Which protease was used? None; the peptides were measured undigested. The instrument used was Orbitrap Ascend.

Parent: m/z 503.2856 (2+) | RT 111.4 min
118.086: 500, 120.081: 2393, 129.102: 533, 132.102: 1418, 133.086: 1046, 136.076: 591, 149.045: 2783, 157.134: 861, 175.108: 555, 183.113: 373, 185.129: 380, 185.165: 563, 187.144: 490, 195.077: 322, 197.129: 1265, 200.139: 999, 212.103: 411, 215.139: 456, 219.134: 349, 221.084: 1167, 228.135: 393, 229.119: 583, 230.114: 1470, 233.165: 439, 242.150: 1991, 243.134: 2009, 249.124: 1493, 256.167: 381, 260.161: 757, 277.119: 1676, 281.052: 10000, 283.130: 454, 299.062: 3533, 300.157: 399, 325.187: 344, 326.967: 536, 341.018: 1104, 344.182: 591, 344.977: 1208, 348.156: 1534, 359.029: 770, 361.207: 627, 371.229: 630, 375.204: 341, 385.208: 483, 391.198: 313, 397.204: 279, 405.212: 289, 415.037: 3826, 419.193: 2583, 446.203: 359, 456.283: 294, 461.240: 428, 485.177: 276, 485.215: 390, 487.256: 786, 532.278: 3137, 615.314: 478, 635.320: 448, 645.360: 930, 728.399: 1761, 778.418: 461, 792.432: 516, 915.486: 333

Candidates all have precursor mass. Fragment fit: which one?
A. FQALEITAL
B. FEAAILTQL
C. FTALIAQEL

Select B (FEAAILTQL). Matched b and y fragment ions: 1 for A, 8 for B and 2 for C.

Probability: 0.99
Peak assignments:
m/z 120.081: immonium F
m/z 132.102: y1
m/z 242.150: y2-H2O
m/z 243.134: y2-NH3
m/z 249.124: a2
m/z 256.167: int(AAI)
m/z 260.161: y2
m/z 277.119: b2
m/z 344.182: y3-NH3
m/z 348.156: b3
m/z 361.207: y3
m/z 385.208: int(EAAI)
m/z 391.198: a4
m/z 419.193: b4
m/z 456.283: y4-H2O
m/z 532.278: b5
m/z 645.360: b6
m/z 728.399: b7-H2O